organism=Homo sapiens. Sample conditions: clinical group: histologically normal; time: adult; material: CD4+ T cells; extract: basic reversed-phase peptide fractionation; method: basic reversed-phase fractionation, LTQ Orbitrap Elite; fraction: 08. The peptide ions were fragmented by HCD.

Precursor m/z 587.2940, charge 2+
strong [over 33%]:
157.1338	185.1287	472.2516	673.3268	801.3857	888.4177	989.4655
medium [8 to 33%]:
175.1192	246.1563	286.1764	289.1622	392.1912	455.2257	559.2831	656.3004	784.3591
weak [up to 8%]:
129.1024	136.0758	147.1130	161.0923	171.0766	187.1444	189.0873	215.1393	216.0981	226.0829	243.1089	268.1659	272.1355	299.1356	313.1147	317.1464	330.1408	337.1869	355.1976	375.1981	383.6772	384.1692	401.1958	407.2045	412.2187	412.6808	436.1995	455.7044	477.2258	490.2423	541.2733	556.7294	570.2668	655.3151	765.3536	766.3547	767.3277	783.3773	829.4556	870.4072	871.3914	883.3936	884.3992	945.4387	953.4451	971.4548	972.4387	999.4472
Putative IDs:
1. AITSQNSPEAR, 0.99
PTMs: none
Formula: C47H80N16O19
Backbone bonds with an ion: 9 of 10
Species: Homo sapiens
Observed mass: 1172.573 Da
Order taken from the database: A1-I2
Assigned peaks: 175.1192 = y1 +R | 246.1563 = y2 +A | 375.1981 = y3 +E | 472.2516 = y4 +P | 559.2831 = y5 +S | 673.3268 = y6 +N | 801.3857 = y7 +Q | 401.1958 = y7 2+ | 888.4177 = y8 +S | 989.4655 = y9 +T | 185.1287 = b2 +AI | 286.1764 = b3 +T | 455.2257 = y4-NH3 | 541.2733 = y5-H2O | 655.3151 = y6-H2O | 656.3004 = y6-NH3 | 783.3773 = y7-H2O | 784.3591 = y7-NH3 | 392.1912 = y7-H2O 2+ | 870.4072 = y8-H2O | 871.3914 = y8-NH3 | 436.1995 = y8-NH3 2+ | 971.4548 = y9-H2O | 972.4387 = y9-NH3 | 268.1659 = b3-H2O | 355.1976 = b4-H2O | 157.1338 = a2 | 161.0923 = int. TS-CO | 171.0766 = int. TS-H2O | 187.1444 = int. IT-CO | 189.0873 = int. TS | 215.1393 = int. IT | 216.0981 = int. SQ | 243.1089 = int. QN | 299.1356 = int. NSP | 317.1464 = int. TSQ | 330.1408 = int. SQN